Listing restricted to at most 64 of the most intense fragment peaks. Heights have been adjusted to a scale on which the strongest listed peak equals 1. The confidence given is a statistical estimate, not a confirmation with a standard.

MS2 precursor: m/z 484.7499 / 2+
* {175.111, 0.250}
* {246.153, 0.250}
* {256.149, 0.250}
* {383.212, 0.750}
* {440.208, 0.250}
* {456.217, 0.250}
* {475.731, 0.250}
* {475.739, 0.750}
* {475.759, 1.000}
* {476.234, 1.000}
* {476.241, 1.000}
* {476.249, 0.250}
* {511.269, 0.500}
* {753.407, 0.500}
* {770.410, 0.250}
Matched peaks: 246.153 y2 +AR, 383.212 y3 +H, 511.269 y4 +Q, 753.407 y6 +EL, 440.208 b4-H2O, 475.739 parent-H2O++, 476.234 parent-NH3++
Match: QSELQHAR
P(correct): 98%
Also possible: none close
Molecular formula: C39H65N15O14; Calculated monoisotopic mass: 967.4835 Da; Mass error: +1.8 ppm; Bond coverage: 4 of 7; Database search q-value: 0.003; Observed mass: 967.485 Da

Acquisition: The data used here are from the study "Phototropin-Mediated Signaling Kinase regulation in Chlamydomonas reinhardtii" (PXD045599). Source species: Chlamydomonas reinhardtii. Phosphoproteomics of Chlamydomonas reinhardtii wild type and phototropin mutant cells to find kinases in the phototropin signaling pathway. Cells were dark acclimated and then exposed to blue light. Digestion protease: trypsin. The peptides were measured on TripleTOF 5600.